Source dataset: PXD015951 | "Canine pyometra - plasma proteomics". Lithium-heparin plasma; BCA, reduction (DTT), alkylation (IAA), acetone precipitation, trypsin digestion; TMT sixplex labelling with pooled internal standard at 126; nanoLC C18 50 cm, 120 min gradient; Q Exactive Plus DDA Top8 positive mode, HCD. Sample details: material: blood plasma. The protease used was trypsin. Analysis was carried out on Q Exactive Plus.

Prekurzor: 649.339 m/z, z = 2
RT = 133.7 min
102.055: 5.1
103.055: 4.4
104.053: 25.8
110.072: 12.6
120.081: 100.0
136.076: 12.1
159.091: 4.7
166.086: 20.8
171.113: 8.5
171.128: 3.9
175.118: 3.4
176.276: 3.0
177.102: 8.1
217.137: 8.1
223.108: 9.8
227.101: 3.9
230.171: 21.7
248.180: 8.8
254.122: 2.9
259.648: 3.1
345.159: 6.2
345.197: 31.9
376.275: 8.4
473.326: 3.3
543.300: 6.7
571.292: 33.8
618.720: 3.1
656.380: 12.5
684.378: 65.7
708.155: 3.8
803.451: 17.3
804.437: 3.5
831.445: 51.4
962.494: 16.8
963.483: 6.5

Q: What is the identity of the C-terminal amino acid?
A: Phenylalanine, F.

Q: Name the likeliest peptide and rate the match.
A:
#1 [TMT6plex]-DPELFMLGF | 0.99

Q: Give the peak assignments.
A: 102.055 -> E immonium, 104.053 -> M immonium, 120.081 -> F immonium, 166.086 -> y1, 171.113 -> int(LG), 223.108 -> y2, 227.101 -> int(PE), 230.171 -> tag ion, 345.197 -> b1, 543.300 -> a3, 571.292 -> b3, 656.380 -> a4, 684.378 -> b4, 803.451 -> a5, 831.445 -> b5, 962.494 -> b6

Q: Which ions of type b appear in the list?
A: b1, b3, b4, b5 and b6.